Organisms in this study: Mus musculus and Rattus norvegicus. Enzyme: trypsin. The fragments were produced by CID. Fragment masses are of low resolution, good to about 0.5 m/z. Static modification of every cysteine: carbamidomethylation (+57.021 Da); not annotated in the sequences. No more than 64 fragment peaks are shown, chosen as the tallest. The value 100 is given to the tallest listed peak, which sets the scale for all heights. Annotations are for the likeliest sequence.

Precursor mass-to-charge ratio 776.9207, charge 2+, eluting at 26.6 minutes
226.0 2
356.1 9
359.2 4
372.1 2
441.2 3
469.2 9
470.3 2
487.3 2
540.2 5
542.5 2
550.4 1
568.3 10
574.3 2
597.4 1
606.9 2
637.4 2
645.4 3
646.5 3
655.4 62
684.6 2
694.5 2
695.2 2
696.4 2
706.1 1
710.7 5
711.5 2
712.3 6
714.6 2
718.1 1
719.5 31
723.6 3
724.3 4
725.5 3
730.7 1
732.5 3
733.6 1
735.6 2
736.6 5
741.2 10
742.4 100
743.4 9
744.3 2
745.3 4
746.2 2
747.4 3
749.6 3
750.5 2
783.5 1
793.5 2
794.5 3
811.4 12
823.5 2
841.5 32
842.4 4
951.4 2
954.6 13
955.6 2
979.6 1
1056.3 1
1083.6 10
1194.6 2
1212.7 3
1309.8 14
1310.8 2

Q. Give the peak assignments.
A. {"y3": 359.2, "y4": 487.3, "y10++": 542.5, "y5": 574.3, "y6": 645.4, "y12++": 655.4, "b6-H2O": 694.5, "b6-NH3": 695.2, "b6": 712.3, "y13++": 719.5, "y7-H2O": 724.3, "y7": 742.4, "y7 M+1": 743.4, "b7-H2O": 793.5, "b7-NH3": 794.5, "b7": 811.4, "y8-H2O": 823.5, "y8": 841.5, "y8 M+1": 842.4, "y9": 954.6, "y9 M+1": 955.6, "y10": 1083.6, "y11": 1212.7, "y12": 1309.8, "y12 M+1": 1310.8}

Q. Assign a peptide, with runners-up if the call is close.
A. DKPEEIVPASKPSR
Reliability: 99%

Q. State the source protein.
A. SH3 and multiple ankyrin repeat domains protein 2 (Shank2, Q80Z38, Mus musculus), residues 395 to 408 (other genes whose proteins hold it: 1).

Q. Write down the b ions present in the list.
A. b6 and b7.